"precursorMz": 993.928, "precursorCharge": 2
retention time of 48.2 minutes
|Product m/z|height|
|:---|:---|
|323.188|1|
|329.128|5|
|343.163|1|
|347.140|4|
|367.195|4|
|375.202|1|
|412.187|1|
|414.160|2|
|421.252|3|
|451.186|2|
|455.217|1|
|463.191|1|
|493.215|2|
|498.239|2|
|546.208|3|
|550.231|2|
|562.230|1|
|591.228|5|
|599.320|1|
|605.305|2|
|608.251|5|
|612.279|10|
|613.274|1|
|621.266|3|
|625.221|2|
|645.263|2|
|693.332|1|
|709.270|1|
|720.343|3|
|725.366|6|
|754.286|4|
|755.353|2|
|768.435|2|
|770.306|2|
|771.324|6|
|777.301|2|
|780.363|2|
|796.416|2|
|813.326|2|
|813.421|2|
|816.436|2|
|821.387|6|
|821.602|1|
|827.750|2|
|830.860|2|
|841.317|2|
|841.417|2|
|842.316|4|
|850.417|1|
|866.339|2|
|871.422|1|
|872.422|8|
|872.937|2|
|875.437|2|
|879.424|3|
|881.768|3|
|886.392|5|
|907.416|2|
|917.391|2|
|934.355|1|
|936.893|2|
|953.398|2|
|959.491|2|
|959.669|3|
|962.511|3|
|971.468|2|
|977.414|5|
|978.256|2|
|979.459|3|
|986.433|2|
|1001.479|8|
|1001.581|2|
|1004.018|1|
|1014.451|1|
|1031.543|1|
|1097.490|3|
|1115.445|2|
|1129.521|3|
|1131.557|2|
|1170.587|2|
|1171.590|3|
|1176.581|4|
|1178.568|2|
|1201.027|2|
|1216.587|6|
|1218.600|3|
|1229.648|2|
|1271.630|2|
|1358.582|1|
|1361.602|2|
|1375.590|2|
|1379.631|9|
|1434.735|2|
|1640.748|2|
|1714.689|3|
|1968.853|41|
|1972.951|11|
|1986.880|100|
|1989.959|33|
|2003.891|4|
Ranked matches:
1. QSMFNYSQEFLNMGYK (confidence 0.90)
Modifications: none | Theoretical neutral mass: 1985.8652 Da | Share of listed intensity explained: 46% | Bond coverage: 11 of 15 | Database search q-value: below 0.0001 | Protein: Kynurenine 3-monooxygenase (kmo, A5FMP6) | Location: 174-189
Marked peaks: b(3)-H2O at 329.128, b(3) at 347.140, y(3) at 367.195, internal FLN at 375.202, y(4) at 498.239, b(5)-NH3 at 591.228, b(5) at 608.251, y(5) at 612.279, y(6) at 725.366, b(6)-NH3 at 754.286, b(6) at 771.324, b(7)-NH3 at 841.317, y(7) at 872.422, y(14)²⁺ at 886.392, y(8) at 1001.479, b(9) at 1115.445, y(9) at 1129.521, y(10) at 1216.587, b(11)-NH3 at 1358.582, y(11)-H2O at 1361.602, b(11) at 1375.590, y(11) at 1379.631, y(13) at 1640.748, precursor at 1986.880

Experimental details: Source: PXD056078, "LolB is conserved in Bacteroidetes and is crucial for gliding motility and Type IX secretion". Organism of origin: Flavobacterium johnsoniae. Digestion was done with trypsin. MS instrument: timsTOF Pro.